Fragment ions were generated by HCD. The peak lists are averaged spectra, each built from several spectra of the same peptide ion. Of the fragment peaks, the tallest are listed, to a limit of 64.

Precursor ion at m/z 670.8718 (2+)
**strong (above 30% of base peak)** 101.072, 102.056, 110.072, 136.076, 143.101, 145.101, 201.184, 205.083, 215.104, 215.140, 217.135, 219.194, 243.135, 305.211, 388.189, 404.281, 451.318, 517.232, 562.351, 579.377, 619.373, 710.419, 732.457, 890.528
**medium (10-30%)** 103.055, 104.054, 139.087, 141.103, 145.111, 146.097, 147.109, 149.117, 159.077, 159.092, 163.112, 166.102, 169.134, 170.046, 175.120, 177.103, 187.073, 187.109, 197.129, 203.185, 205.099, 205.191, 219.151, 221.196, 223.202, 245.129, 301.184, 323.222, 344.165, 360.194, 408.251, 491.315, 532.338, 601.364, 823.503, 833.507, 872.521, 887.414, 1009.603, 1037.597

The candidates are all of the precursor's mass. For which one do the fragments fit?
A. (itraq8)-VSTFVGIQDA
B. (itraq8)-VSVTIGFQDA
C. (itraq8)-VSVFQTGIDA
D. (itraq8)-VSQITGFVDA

Answer: D ((itraq8)-VSQITGFVDA). Matched fragment ions of the b and y series: 3 for A, 3 for B, 3 for C and 8 for D.

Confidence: secure, 99%
Annotation:
205.083,y2
404.281,b1
491.315,b2
619.373,b3
732.457,b4
833.507,b5
890.528,b6
1037.597,b7
187.073,y2-H2O
601.364,b3-H2O
872.521,b6-H2O
1009.603,a7
101.072,imm(Q)
305.211,tag ion